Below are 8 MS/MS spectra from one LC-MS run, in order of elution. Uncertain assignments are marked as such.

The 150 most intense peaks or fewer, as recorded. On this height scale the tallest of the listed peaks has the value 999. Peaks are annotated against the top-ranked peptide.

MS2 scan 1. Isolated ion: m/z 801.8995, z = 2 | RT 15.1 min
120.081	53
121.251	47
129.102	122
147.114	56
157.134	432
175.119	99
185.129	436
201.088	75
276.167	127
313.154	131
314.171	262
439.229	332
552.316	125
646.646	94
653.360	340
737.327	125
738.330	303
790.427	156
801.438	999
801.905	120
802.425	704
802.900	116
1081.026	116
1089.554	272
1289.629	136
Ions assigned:
185.129: b2
157.134: a2
653.360: y5
439.229: y3
1089.554: y9
314.171: b3
790.427: y6
1289.629: y11
276.167: y2
552.316: y4
175.119: y1
201.088: EA internal
Leading candidate: ALEAENNAHTIYTR
Confidence: 99%

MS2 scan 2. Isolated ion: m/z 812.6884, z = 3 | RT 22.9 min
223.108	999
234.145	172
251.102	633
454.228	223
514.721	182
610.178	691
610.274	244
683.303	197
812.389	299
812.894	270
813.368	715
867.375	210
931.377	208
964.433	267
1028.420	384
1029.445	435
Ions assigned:
223.108: a2
251.102: b2
1029.445: b10-NH3
1028.420: y9
964.433: y9-CH4SO
454.228: y4
931.377: y8
514.721: y9(2+)
234.145: y2
Leading candidate: SYIGSNHSSLGSMSPSNM[+15.9949]EGYSK
Confidence: 60%

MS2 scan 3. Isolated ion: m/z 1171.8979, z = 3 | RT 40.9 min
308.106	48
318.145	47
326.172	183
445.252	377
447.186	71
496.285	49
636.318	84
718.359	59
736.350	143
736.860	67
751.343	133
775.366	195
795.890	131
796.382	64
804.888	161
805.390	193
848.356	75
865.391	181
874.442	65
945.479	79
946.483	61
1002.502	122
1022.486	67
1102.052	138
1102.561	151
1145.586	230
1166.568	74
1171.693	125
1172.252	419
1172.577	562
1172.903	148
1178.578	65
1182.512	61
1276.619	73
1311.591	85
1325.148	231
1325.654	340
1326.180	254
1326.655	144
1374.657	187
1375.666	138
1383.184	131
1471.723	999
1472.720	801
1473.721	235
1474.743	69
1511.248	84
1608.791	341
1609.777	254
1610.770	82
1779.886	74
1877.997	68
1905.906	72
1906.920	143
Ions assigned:
1471.723: y16
1472.720: y16 iso1
445.252: y4
1608.791: y17
1325.654: y27(2+) iso1
1473.721: y16 iso2
1325.148: y27(2+)
1145.586: y12
775.366: y8
805.390: y17(2+) iso1
1374.657: y15
326.172: PEV internal
865.391: b7
804.888: y17(2+)
1102.561: y23(2+) iso1
1906.920: b17 iso1
736.350: y16(2+)
1102.052: y23(2+)
1375.666: y15 iso1
751.343: b6
795.890: y17-H2O(2+)
1311.591: b11
636.318: b5
945.479: y10
848.356: b7-NH3
1166.568: y24(2+)
1276.619: y26(2+)
1905.906: b17
447.186: PGYE internal
874.442: y9
946.483: y10 iso1
1182.512: b10
718.359: y7
308.106: C[+57.0215]F internal
318.145: PGY internal
Leading candidate: KC[+57.0215]FSIDNPGYEPEVVAVHPGGDTVAVGGTDGNVR
Confidence: 90%

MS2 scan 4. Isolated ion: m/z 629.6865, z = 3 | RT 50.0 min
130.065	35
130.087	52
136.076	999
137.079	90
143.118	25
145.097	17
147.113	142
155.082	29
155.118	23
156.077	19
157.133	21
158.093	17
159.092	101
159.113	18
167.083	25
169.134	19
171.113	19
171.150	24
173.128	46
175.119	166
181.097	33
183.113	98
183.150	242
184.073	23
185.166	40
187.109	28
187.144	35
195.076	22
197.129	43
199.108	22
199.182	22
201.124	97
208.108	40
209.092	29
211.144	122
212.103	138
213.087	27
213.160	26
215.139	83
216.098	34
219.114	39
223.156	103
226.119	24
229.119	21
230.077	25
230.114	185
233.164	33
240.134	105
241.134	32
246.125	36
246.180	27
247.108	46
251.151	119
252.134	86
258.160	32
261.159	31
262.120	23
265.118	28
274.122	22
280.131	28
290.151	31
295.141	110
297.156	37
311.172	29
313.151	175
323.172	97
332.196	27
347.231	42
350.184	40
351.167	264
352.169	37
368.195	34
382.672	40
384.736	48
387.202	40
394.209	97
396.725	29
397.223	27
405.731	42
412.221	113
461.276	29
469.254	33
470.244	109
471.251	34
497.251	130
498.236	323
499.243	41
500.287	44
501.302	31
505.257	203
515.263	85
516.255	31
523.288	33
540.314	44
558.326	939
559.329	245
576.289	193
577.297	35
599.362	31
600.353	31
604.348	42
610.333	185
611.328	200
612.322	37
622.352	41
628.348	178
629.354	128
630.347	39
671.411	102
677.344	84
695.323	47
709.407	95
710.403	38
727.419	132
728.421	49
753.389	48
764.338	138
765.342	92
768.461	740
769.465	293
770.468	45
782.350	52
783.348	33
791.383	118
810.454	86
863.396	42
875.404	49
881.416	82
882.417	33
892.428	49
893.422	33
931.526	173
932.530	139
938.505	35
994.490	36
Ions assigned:
136.076: immonium Y
558.326: y5
768.461: y7
498.236: b5-NH3
769.465: y7 iso1
351.167: b4-NH3
559.329: y5 iso1
183.150: PL-CO internal
611.328: b6-NH3
610.333: b6-H2O
230.114: TQ internal
313.151: PNT internal
931.526: y8
147.113: y1
932.530: y8 iso1
212.103: PN internal
727.419: b7
497.251: b5-H2O
211.144: PL internal
412.221: PNTV internal
295.141: PNT-H2O internal
240.134: PAA internal
671.411: y6
183.113: VT-H2O internal
201.124: VT internal
709.407: b7-H2O
137.079: immonium Y iso1
810.454: b8-H2O
515.263: b5
130.087: y1-NH3
728.421: b7 iso1
384.736: y7(2+)
173.128: VT-CO internal
770.468: y7 iso2
500.287: PAAFI internal
540.314: y5-H2O
347.231: y3
499.243: b5-NH3 iso1
350.184: b4-H2O
208.108: b2-H2O
387.202: PAAF internal
185.166: IV-CO internal
219.114: AF internal
297.156: b3
352.169: b4-NH3 iso1
938.505: b9-H2O
368.195: b4
216.098: NT internal
523.288: PLPNT internal
233.164: FI-CO internal
599.362: PAAFIV internal
290.151: AAF internal
261.159: FI internal
461.276: y4
209.092: b2-NH3
280.131: b3-NH3
246.180: y2
332.196: AFI internal
213.160: IV internal
226.119: b2
Leading candidate: QPAAFIVTQYPLPNTVK
Confidence: 99%

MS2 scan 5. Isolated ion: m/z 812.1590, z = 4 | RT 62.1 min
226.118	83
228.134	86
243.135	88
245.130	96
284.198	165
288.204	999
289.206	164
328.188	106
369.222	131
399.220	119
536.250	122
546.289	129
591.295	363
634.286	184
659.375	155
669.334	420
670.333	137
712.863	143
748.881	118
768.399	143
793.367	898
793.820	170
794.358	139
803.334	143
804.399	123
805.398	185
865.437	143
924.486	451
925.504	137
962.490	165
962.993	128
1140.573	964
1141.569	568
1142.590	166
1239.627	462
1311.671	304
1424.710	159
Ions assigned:
288.204: y2
1140.573: y10
1141.569: y10 iso1
1239.627: y11
924.486: y8
669.334: y5
591.295: b5
805.398: y15(2+)
634.286: PFSSSQ internal
284.198: b3
289.206: y2 iso1
1424.710: y13
768.399: y6
712.863: y13(2+)
670.333: y5 iso1
804.399: y23(3+)
245.130: PF internal
243.135: LE internal
228.134: QV internal
Leading candidate: LVAFC[+57.0215]PFSSSQVALENANAVSEGVVHEDLR
Confidence: 90%

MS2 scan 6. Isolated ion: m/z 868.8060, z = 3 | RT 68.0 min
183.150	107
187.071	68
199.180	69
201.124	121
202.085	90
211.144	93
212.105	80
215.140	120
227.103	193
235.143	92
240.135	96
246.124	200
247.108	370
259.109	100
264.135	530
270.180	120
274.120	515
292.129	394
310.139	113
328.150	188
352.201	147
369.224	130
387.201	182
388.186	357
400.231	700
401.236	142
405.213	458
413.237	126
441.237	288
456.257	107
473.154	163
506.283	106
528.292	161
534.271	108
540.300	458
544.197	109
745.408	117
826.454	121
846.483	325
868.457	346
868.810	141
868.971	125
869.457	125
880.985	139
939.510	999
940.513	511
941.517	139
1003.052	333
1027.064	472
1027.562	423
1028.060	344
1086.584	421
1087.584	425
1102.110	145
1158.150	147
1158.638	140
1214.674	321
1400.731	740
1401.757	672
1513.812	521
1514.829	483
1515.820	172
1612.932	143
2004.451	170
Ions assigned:
939.510: y9
1400.731: y13
264.135: a2
1513.812: y14
274.120: b2-H2O
940.513: y9 iso1
1027.064: y19(2+)
405.213: b3
540.300: PETLV internal
1087.584: y10 iso1
1027.562: y19(2+) iso1
1086.584: y10
292.129: b2
388.186: b3-NH3
1028.060: y19(2+) iso2
1214.674: y11
441.237: PETL internal
227.103: PE internal
328.150: PET internal
387.201: b3-H2O
352.201: y3-NH3
941.517: y9 iso2
369.224: y3
201.124: IS internal
270.180: VIG internal
215.140: TL internal
310.139: PET-H2O internal
534.271: b4-H2O
456.257: y4
187.071: GE internal
Leading candidate: QYLFPETLVIGEKFPMAAISPPR
Confidence: 90%

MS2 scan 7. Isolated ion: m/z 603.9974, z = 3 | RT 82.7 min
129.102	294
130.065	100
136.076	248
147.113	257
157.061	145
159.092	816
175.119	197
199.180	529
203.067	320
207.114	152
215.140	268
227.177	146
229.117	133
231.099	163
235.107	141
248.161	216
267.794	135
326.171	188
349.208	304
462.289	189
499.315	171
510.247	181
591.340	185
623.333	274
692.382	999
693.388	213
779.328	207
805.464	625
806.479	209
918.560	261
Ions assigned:
692.382: y6
159.092: immonium W
805.464: y7
199.180: IL-CO internal
203.067: b2
349.208: y3
129.102: y1-H2O
215.140: LT internal
918.560: y8
147.113: y1
248.161: y2
693.388: y6 iso1
779.328: b7
462.289: y4
591.340: y5
231.099: TE internal
207.114: SF-CO internal
227.177: IL internal
235.107: SF internal
Leading candidate: SDVWSFGILLTELTTK
Confidence: 99%

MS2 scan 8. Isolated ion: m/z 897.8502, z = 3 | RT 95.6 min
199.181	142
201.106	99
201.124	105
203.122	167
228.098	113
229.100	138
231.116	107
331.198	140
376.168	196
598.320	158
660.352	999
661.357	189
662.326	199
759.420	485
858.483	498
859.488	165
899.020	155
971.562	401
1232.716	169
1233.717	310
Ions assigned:
660.352: y6
858.483: y8
759.420: y7
971.562: y9
376.168: PMF internal
661.357: y6 iso1
1232.716: b12
859.488: y8 iso1
229.100: PM internal
228.098: b3-H2O
201.124: IS internal
201.106: PM-CO internal
Leading candidate: GSTLMAGFLKLLPMFIIVVPGMISR
Confidence: 60%

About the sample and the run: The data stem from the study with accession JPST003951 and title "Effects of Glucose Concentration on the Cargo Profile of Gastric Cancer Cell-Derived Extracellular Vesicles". The sample originates from Mus musculus. Conditions of this sample: strain: GAN-KP gastric cancer cells; material: extracellular vesicles from conditioned medium. Proteolysis: trypsin. The spectra were recorded on Q Exactive.